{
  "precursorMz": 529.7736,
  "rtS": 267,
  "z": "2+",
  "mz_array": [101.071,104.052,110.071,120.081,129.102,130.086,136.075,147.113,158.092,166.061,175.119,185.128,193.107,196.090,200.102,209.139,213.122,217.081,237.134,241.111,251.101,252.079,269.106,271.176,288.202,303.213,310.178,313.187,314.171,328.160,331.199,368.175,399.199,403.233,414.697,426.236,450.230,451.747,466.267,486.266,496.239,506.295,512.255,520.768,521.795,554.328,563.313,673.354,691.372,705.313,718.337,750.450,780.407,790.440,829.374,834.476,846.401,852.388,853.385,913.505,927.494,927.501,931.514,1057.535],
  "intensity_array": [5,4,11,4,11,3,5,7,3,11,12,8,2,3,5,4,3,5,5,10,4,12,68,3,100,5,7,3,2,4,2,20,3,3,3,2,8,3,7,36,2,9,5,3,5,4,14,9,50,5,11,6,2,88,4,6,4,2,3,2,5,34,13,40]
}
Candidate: MHVQLSTSR
Confidence: 0.99
Runners-up: none close
Mods: none; Elemental formula: C43H75N15O14S; Calculated monoisotopic mass: 1057.5339 Da; Precursor mass error: -1.1 ppm; Measured neutral mass: 1057.533 Da; Order not shown by the fragments: S6-T7
Peak annotations: y7 at 790.440; b2 at 269.106; y6 at 691.372; y8 at 927.501; b3 at 368.175; y5 at 563.313; y1 at 175.119; imm(H) at 110.071; a2 at 241.111; y6-H2O at 673.354; y4 at 450.230; internal-HV at 237.134; imm(Q) at 101.071; internal-HV-CO at 209.139; imm(M) at 104.052; b7(2+) at 399.199; p-H2O(2+) at 520.768; y1-NH3 at 158.092; b4 at 496.239
Likely co-fragmented peptide: KPSQLPVYK, 2+, precursor 530.31. Ions: y1 at 147.113; y2 at 310.178; b3 at 313.187; y4 at 506.295; b5 at 554.328; b7 at 750.450; y7 at 834.476

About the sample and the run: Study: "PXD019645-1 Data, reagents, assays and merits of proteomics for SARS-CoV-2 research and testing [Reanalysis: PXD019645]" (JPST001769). Cleavage enzyme: trypsin. Instrument of acquisition: Orbitrap Fusion Lumos.